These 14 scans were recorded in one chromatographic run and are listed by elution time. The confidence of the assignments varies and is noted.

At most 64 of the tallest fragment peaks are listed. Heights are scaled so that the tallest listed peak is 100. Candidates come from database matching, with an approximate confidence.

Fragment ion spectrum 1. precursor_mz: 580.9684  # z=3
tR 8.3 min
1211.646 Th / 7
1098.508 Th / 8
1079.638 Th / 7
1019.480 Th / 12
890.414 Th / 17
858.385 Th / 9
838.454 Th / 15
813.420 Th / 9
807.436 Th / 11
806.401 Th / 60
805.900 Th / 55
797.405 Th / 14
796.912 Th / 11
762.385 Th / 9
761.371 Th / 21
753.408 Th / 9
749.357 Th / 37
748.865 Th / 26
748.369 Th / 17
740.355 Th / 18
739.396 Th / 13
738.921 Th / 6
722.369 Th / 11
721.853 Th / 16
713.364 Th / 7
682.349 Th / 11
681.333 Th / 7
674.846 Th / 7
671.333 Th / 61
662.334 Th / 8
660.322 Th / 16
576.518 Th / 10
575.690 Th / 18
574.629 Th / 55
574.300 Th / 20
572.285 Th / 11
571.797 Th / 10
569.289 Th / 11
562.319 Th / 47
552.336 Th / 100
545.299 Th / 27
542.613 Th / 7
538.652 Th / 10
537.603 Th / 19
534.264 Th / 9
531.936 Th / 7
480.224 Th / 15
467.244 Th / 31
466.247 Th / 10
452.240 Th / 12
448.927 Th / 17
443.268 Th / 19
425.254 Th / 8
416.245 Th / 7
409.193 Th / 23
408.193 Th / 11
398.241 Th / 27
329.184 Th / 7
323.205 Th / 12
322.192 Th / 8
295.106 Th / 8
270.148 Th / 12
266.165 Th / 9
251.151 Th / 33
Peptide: KPATPPKEETDATEPK at M+2
Estimated confidence: firm
Backbone bonds with an ion: 8 of 15
Peaks accounted for: y5 = 545.299, y6 = 660.322, y7 = 761.371, y8 = 890.414, y12^2+ = 671.333, y13^2+ = 721.853, y15^2+ = 805.900, y15^3+ = 537.603, b4 = 398.241, b14^2+ = 748.369, y12-18^2+ = 662.334, y14-17^2+ = 748.865, b8-18^2+ = 416.245, b13-18^2+ = 674.846, precursor-18^3+ = 574.300, precursor-17^3+ = 574.629, internal PAT = 270.148, y15^2+ isotope = 806.401

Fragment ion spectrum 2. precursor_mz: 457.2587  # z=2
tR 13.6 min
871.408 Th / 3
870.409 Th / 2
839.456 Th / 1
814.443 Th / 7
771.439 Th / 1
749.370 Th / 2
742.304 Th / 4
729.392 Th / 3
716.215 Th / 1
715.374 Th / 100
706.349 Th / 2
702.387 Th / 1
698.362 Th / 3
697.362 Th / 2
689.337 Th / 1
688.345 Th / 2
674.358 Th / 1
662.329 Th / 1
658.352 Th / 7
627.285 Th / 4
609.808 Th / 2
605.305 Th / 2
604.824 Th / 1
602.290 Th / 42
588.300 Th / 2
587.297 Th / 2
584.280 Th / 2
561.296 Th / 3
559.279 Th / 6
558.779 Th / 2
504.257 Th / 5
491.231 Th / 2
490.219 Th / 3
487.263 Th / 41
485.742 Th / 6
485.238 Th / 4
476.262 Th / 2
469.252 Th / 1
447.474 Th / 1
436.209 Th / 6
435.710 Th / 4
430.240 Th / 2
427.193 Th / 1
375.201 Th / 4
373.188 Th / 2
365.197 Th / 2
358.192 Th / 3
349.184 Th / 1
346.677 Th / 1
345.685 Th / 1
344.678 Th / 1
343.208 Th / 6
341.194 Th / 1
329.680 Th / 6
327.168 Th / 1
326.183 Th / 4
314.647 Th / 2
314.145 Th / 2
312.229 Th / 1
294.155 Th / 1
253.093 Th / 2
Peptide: VVLDGSPAR
Estimated confidence: firm
Precursor mass error: -0.0 ppm
Backbone bonds with an ion: 6 of 8
Peaks accounted for: y3 = 343.208, y4 = 430.240, y5 = 487.263, y6 = 602.290, y7 = 715.374, y7^2+ = 358.192, y8 = 814.443, b3 = 312.229, y3-17 = 326.183, y5-18 = 469.252, y6-18 = 584.280, y7-18 = 697.362, y7-18^2+ = 349.184

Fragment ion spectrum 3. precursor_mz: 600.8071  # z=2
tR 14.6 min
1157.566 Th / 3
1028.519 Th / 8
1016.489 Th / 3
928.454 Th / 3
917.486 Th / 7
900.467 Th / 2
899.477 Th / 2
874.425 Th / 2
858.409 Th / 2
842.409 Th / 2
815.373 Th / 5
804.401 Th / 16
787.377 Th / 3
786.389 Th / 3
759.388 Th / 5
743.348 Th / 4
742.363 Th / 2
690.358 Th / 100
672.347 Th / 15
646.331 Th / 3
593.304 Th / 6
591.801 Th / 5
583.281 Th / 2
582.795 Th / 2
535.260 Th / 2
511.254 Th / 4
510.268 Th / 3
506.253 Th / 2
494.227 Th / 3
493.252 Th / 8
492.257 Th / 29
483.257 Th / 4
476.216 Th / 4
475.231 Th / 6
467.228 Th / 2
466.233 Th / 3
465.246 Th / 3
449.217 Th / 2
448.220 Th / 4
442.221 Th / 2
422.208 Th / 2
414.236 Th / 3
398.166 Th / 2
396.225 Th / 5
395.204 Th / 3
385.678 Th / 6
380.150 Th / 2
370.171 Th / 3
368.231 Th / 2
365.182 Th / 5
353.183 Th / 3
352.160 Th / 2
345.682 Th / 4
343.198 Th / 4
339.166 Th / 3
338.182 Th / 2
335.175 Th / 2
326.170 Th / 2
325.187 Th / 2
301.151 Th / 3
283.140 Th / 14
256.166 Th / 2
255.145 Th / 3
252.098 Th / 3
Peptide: ATQ[Ammonia-loss]LNPTPGYR
Estimated confidence: speculative
Peaks accounted for: y2 = 338.182, y3 = 395.204, y4 = 492.257, y5 = 593.304, y6 = 690.358, y6^2+ = 345.682, y7 = 804.401, y8 = 917.486, y9 = 1028.519, b5 = 511.254, y4-17 = 475.231, y6-18 = 672.347, y7-18 = 786.389, y7-17 = 787.377, y8-18 = 899.477, y8-17 = 900.467, y9-17^2+ = 506.253, b5-17 = 494.227, a5 = 483.257, precursor-18^2+ = 591.801, internal LNP = 325.187, internal TQ[Ammonia-loss]L = 326.170, internal Q[Ammonia-loss]LN = 339.166, internal PTPG = 353.183

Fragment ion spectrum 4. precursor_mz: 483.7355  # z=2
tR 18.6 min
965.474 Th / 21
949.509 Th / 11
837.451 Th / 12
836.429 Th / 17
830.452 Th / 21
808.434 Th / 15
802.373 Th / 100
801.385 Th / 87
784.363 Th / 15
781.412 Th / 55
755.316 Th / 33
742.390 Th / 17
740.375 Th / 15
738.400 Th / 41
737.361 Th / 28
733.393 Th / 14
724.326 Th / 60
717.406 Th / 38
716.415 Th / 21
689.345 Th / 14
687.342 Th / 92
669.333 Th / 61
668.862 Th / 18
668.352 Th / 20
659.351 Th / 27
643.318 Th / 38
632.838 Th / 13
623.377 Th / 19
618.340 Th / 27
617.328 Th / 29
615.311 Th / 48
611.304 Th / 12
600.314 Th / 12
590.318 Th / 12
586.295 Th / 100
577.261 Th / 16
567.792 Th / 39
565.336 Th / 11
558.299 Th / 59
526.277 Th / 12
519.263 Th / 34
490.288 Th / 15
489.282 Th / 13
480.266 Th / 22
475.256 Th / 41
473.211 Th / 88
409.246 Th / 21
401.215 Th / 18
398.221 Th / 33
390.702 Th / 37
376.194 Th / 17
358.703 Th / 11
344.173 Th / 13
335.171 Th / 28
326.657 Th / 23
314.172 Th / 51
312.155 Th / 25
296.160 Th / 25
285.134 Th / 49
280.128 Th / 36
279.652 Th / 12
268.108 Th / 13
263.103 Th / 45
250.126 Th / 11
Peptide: DRSNLTNF
Estimated confidence: good
Precursor mass error: -0.2 ppm
Backbone bonds with an ion: 4 of 7
Peaks accounted for: y2 = 280.128, b4 = 473.211, b5 = 586.295, b6 = 687.342, b6^2+ = 344.173, b7 = 801.385, y2-17 = 263.103, b5-17^2+ = 285.134, b6-18 = 669.333, b6-18^2+ = 335.171, b7-17 = 784.363, a5 = 558.299, a6 = 659.351

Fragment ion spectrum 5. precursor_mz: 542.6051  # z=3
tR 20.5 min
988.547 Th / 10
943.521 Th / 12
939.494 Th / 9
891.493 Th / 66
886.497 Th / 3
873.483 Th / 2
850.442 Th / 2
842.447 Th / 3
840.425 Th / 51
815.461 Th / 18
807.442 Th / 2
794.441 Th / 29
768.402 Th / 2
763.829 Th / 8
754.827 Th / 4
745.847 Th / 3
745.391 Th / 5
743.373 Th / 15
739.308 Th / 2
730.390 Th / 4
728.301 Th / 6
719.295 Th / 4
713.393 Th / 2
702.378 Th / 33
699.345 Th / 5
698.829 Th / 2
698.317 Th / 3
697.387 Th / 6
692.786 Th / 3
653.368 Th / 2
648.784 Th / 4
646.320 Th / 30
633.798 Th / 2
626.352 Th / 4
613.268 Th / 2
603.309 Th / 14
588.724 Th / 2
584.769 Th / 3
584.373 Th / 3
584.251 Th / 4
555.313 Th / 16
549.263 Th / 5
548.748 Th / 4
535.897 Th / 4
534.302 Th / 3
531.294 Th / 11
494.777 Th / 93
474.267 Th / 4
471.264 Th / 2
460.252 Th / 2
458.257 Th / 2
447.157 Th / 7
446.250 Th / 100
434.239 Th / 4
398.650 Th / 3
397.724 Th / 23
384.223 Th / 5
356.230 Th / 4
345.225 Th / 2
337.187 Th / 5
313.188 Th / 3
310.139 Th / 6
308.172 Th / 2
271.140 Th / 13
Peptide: VEDGKEESVDVHAVL
Estimated confidence: tentative
Peaks accounted for: y6 = 653.368, y13^2+ = 699.345, b13^2+ = 698.317

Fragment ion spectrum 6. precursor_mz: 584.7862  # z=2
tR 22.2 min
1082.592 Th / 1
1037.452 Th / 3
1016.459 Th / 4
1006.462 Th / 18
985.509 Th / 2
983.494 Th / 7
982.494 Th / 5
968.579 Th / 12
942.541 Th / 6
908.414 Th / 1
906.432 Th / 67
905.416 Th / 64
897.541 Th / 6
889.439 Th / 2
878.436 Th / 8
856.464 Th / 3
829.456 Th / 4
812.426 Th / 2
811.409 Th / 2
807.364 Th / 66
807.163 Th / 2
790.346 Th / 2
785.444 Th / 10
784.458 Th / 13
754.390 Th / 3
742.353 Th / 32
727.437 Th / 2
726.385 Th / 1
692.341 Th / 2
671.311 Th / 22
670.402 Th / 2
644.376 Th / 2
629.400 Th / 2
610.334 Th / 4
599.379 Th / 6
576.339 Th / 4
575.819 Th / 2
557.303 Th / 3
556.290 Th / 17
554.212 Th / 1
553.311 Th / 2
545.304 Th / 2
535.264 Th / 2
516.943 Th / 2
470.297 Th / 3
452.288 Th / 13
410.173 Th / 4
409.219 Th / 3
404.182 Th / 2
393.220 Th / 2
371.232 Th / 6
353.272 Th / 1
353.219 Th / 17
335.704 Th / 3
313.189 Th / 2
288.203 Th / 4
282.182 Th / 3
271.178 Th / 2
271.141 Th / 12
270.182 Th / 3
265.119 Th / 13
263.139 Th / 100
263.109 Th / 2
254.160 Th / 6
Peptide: RPPPEDDVPF
Estimated confidence: speculative
Peaks accounted for: y2 = 263.139, b2 = 254.160, b6 = 692.341, b7 = 807.364, b7^2+ = 404.182, b8 = 906.432, b7-17 = 790.346, a8 = 878.436, internal PPEDD = 554.212

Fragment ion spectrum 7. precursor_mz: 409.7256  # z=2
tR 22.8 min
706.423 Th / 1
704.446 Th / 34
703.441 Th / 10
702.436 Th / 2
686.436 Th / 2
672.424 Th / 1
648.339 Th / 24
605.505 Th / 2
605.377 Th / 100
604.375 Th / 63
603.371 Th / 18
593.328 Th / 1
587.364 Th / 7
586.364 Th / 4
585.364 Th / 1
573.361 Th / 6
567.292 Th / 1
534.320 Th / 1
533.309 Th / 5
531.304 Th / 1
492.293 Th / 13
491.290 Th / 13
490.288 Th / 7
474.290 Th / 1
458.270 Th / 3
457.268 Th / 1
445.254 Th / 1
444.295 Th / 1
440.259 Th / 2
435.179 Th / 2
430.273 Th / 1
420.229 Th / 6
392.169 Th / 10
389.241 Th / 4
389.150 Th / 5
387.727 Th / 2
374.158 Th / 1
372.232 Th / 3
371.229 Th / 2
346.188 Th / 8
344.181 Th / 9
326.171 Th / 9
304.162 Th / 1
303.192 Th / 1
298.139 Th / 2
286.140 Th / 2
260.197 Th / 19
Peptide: GLDIC[Carbamidomethyl]LK
Estimated confidence: tentative
Peaks accounted for: y2 = 260.197, y3 = 420.229, y4 = 533.309, y5 = 648.339, b3 = 286.140

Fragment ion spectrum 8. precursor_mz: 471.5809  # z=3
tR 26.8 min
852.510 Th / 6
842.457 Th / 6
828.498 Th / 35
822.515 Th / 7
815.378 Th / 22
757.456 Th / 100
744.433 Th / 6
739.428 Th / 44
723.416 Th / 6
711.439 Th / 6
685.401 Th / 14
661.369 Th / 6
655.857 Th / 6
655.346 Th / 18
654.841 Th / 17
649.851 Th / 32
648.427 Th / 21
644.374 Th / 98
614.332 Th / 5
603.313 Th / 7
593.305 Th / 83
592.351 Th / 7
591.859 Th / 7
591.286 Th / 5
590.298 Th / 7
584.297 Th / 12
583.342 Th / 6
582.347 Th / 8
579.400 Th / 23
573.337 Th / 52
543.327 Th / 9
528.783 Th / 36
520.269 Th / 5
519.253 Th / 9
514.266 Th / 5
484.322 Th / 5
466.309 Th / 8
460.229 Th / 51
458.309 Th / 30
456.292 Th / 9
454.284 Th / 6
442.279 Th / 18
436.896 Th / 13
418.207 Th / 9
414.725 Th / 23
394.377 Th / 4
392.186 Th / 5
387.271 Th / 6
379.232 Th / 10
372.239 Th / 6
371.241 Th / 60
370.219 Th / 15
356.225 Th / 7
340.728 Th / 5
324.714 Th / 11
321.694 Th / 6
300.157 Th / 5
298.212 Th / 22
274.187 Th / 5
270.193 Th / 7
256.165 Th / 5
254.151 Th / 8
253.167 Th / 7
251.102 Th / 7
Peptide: NLEDLWRDPVR
Estimated confidence: firm
Precursor mass error: +0.0 ppm
Backbone bonds with an ion: 6 of 10
Peaks accounted for: y2 = 274.187, y3 = 371.241, y6^2+ = 414.725, y8^2+ = 528.783, y9^2+ = 593.305, y10^2+ = 649.851, y8-17^2+ = 520.269, y9-18^2+ = 584.297

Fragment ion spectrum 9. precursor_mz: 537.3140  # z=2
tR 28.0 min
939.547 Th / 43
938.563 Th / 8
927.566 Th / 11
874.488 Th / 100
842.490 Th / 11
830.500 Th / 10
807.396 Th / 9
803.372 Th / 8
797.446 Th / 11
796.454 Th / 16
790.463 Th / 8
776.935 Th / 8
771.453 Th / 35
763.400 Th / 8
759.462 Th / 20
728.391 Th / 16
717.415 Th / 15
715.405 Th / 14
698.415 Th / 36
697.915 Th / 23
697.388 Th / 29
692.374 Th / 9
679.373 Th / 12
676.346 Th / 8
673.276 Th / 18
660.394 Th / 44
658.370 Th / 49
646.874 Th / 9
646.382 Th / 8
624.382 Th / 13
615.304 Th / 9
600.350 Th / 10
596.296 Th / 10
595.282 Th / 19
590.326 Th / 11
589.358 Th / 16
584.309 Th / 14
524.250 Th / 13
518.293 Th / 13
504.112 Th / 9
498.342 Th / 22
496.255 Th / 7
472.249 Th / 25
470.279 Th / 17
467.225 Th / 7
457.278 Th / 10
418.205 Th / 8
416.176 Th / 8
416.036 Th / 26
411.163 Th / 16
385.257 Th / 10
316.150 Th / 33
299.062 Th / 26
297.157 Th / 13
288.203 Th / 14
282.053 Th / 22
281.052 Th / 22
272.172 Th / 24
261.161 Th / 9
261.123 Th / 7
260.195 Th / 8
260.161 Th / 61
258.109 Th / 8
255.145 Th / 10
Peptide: AATASTVLVLQ
Estimated confidence: firm
Precursor mass error: +0.6 ppm
Backbone bonds with an ion: 4 of 10
Peaks accounted for: y2 = 260.161, y7 = 759.462, y8 = 830.500, b8 = 715.405, b4-18 = 297.157, b7-18 = 584.309, b8-18 = 697.388, b9-18 = 796.454

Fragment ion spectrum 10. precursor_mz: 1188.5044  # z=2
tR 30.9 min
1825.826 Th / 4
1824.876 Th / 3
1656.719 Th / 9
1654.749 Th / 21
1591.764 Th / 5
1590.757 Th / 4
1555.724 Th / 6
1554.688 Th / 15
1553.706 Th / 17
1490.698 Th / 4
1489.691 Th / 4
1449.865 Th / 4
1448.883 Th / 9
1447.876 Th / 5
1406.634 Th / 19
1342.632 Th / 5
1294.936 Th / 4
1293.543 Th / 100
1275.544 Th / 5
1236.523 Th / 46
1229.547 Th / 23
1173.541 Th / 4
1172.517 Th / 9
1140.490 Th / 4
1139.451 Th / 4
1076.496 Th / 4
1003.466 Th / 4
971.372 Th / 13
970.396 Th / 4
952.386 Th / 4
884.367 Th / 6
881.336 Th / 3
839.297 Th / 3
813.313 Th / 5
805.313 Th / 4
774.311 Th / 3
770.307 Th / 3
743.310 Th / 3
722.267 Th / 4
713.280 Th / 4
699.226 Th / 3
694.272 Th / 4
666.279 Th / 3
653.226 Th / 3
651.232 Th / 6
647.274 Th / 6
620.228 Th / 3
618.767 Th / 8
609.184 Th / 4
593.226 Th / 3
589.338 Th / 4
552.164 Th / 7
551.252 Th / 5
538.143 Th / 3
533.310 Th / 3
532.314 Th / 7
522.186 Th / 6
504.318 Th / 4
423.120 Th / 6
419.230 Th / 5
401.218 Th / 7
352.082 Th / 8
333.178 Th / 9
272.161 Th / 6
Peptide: AC[Trioxidation]EAEGLTFIGPPASAM[Oxidation]DSMGEK
Estimated confidence: good
Precursor mass error: -1.0 ppm
Backbone bonds with an ion: 14 of 22
Peaks accounted for: y3 = 333.178, y5 = 551.252, y6 = 666.279, y7 = 813.313, y9 = 971.372, y12 = 1236.523, y12^2+ = 618.767, y13 = 1293.543, y13^2+ = 647.274, y14 = 1406.634, y15 = 1553.706, y16 = 1654.749, b3 = 352.082, b4 = 423.120, b5 = 552.164, b6 = 609.184, b7 = 722.267, b11 = 1140.490, y13-64 = 1229.547, y13-18 = 1275.544, y14-64 = 1342.632, y16-64 = 1590.757, b8-18 = 805.313, a7 = 694.272, internal GLT = 272.161, internal GLTF = 419.230, y16-64 isotope = 1591.764

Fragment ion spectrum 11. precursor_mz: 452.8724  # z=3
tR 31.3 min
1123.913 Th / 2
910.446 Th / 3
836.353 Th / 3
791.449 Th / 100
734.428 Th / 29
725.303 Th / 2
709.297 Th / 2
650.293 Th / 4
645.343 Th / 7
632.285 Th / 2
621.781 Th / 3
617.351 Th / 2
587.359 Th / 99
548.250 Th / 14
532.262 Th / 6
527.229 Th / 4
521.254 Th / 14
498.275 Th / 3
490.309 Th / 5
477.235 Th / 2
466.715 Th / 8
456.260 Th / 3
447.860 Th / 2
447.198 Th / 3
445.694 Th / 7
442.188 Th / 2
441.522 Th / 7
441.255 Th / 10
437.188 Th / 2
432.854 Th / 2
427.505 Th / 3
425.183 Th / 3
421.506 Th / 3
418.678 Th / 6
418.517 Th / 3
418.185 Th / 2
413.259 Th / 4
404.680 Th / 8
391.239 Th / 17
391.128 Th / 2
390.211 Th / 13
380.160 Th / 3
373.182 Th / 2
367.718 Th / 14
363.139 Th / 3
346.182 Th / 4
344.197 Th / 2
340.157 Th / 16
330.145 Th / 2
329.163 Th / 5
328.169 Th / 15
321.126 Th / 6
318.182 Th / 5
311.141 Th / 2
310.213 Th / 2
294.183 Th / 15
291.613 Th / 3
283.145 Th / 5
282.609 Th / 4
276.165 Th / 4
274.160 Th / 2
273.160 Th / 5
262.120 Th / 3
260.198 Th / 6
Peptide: NFYFLEMNTR plus a sodium ion in place of a proton (+21.982 Da), site not determined
Estimated confidence: tentative
Peaks accounted for: y2 = 276.165, y3 = 390.211, y4 = 521.254, y7^2+ = 466.715, y8^2+ = 548.250, y9^2+ = 621.781, b2 = 262.120, b3 = 425.183, b6 = 836.353, y3-17 = 373.182, precursor-17^3+ = 447.198

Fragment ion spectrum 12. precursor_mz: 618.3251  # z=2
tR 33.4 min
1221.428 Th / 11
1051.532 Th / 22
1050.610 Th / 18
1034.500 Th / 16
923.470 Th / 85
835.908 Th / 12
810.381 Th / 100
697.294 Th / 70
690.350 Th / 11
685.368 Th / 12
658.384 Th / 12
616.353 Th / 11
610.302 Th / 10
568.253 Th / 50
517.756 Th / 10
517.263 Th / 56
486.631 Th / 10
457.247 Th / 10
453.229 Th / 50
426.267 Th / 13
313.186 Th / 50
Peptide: ALQILEN[Deamidated]FMR
Estimated confidence: firm
Precursor mass error: -1.9 ppm
Backbone bonds with an ion: 6 of 9
Peaks accounted for: y3 = 453.229, y4 = 568.253, y5 = 697.294, y6 = 810.381, y7 = 923.470, y8 = 1051.532, b3 = 313.186, b4 = 426.267, y8-17 = 1034.500, y8-18^2+ = 517.263, y8-17^2+ = 517.756

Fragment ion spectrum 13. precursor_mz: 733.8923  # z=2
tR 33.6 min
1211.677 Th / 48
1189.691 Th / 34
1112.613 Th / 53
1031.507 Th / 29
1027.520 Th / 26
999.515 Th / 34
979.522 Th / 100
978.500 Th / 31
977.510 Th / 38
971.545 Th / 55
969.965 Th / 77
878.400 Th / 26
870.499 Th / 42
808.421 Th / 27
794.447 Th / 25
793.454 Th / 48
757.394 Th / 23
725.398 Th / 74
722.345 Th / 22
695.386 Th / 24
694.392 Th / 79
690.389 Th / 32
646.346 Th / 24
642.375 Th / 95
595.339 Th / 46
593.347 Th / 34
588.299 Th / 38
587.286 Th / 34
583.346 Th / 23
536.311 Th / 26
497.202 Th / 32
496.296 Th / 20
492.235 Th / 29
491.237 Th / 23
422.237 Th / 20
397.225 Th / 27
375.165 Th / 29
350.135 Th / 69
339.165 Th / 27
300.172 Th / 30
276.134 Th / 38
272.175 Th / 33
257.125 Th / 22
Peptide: GGYPIWVTGPALVH
Estimated confidence: firm
Precursor mass error: -1.2 ppm
Backbone bonds with an ion: 7 of 13
Peaks accounted for: y5 = 536.311, y6 = 593.347, y7 = 694.392, y8 = 793.454, y8^2+ = 397.225, y9 = 979.522, y11 = 1189.691, y11^2+ = 595.339, b4 = 375.165

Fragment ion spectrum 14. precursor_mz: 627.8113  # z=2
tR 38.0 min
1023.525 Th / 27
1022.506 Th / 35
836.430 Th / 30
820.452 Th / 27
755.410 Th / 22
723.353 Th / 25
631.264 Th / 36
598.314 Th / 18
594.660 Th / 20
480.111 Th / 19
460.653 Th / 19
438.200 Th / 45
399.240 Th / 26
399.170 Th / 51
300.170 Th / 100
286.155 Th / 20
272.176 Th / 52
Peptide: WLVPQPDWVD
Estimated confidence: firm
Precursor mass error: -0.0 ppm
Backbone bonds with an ion: 5 of 9
Peaks accounted for: y5 = 631.264, b2 = 300.170, b3 = 399.240, b7 = 836.430, b8 = 1022.506, a2 = 272.176, internal WV = 286.155, internal PQPD = 438.200

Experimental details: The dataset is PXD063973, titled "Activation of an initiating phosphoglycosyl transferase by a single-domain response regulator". Biological source: Myxococcus xanthus DK 1622. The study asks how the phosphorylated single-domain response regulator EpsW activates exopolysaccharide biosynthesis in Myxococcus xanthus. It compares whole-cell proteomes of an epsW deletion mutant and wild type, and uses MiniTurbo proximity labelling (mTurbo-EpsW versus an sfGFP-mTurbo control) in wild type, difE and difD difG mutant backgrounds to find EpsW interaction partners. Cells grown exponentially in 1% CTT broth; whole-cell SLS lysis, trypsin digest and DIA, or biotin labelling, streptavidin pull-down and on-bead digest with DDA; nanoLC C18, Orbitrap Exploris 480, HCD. Sample conditions: strain: DK1622 background; material: cells. The sample was digested using trypsin. The spectra come from Orbitrap Exploris 480, and fragmentation was by HCD.